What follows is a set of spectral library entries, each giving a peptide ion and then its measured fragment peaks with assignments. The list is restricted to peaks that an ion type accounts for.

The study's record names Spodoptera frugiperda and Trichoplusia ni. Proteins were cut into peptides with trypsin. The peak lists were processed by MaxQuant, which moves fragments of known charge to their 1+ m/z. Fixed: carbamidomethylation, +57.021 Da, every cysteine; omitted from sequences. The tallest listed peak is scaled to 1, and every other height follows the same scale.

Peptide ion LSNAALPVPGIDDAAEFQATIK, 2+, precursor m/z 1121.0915
120.081,0.128 <immonium F>
129.102,0.069 <y1-H2O>
147.113,0.076 <y1>
155.082,0.070 <internal-PG>
169.133,0.100 <internal-PV-CO>
185.128,0.047 <internal-AL>
186.087,0.107 <internal-NA>
197.128,0.084 <internal-PV>
201.123,0.073 <b2>
202.082,0.053 <internal-SN>
211.144,0.107 <internal-LP>
256.166,0.078 <internal-AAL>
257.124,0.134 <internal-NAA>
268.165,0.050 <internal-PGI>
273.119,0.213 <internal-SNA>
315.164,0.105 <b3>
344.156,0.346 <internal-SNAA>
370.209,0.070 <internal-NAAL>
383.191,0.141 <internal-PGID>
386.204,0.149 <b4>
429.246,0.141 <a5>
439.229,0.137 <b5-H2O>
440.213,0.286 <b5-NH3>
457.241,0.355 <b5>
498.219,0.116 <internal-PGIDD>
552.317,0.052 <b6-H2O>
553.301,0.127 <b6-NH3>
570.326,0.116 <b6>
707.406,0.137 <y6>
836.447,0.108 <y7>
907.495,0.047 <y8>
978.529,0.138 <y9>
1093.549,0.112 <y10>
1208.576,0.095 <y11>
1378.687,0.051 <y13>
1475.735,1.000 <y14>
1671.854,0.437 <y16>
Reliability: 99%

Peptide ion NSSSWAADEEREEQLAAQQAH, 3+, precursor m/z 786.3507
110.072,0.474 <immonium H>
156.077,1.000 <y1>
159.092,0.284 <immonium W>
174.087,0.301 <a2>
184.072,0.066 <b2-H2O>
185.056,0.080 <b2-NH3>
200.103,0.086 <internal-AQ>
202.082,0.539 <b2>
209.104,0.062 <y2-H2O>
227.114,0.329 <y2>
257.125,0.067 <internal-QQ>
271.104,0.139 <b3-H2O>
274.118,0.082 <internal-SW>
338.144,0.105 <y3-NH3>
355.171,0.139 <y3>
358.135,0.120 <b4-H2O>
466.205,0.091 <y4-NH3>
554.268,0.160 <y5>
625.307,0.132 <y6>
1653.743,0.123 <y14>
1724.781,0.283 <y15>
1778.802,0.070 <y16-NH3>
1795.819,0.301 <y16>
1981.903,0.104 <y17>
2068.931,0.094 <y18>
2155.971,0.078 <y19>
Reliability: 99%